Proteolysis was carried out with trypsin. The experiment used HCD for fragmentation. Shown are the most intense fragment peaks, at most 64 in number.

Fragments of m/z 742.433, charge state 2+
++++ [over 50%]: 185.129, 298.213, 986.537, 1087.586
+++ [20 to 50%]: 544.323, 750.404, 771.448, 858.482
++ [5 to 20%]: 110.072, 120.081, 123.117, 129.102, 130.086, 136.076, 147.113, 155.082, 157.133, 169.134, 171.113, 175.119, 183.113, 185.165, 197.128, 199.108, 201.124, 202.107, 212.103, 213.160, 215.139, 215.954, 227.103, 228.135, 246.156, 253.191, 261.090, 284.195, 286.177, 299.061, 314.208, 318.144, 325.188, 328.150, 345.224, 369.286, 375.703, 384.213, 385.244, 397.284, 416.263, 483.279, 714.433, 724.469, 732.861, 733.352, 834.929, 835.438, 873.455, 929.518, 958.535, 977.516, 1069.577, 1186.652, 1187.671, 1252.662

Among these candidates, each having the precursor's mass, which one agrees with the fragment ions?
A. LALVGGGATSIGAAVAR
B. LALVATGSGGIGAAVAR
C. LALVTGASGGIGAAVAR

Option C. In terms of matched b and y ions, the counts are 10 for A, 13 for B and 15 for C.

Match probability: 0.99
Ions assigned:
mz,ion
157.133,a2
171.113,internal-GI
175.119,y1
183.113,internal-VT-H2O
185.129,b2
185.165,internal-LV-CO
201.124,internal-VT
213.160,internal-LV
228.135,internal-GGI
246.156,y2
284.195,internal-ALV
298.213,b3
314.208,internal-LVT
345.224,y3
369.286,a4
385.244,internal-ALVT
397.284,b4
416.263,y4
544.323,y6
714.433,y8
771.448,y9
858.482,y10
929.518,y11
986.537,y12
1069.577,y13-H2O
1087.586,y13
1186.652,y14